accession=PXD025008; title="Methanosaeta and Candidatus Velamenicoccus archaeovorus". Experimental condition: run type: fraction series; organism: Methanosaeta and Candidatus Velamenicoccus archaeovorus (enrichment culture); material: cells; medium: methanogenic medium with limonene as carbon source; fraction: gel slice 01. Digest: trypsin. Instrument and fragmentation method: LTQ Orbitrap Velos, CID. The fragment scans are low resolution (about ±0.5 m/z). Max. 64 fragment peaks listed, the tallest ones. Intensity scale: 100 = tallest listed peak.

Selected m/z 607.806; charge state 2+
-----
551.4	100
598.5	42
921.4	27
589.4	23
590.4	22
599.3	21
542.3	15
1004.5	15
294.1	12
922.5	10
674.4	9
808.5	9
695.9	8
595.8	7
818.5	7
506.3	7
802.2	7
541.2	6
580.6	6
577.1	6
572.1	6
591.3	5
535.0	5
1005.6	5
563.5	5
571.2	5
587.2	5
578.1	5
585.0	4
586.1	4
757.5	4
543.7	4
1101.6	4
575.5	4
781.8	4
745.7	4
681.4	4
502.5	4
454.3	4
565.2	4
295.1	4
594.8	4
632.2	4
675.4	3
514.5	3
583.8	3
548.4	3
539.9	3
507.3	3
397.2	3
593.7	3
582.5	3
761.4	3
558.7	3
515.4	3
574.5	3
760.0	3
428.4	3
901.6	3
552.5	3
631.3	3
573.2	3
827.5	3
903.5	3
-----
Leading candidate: IPGEGSPAPDFK
Probability correct: 0.99
Modified residues: none; Formula: C55H83N13O18; Calculated monoisotopic mass: 1213.5979 Da; Explained intensity: 52%; Backbone bonds with an ion: 7 of 11
Assignments:
y2: 294.1
b4: 397.2
b5: 454.3
y4: 506.3
y11-H2O 2+: 542.3
y11 2+: 551.4
precursor-H2O 2+: 598.5
y6: 674.4
y6 13C: 675.4
a8: 681.4
y7: 761.4
y8: 818.5
b10-H2O: 903.5
b10: 921.4
b10 13C: 922.5
y10: 1004.5
y10 13C: 1005.6
y11: 1101.6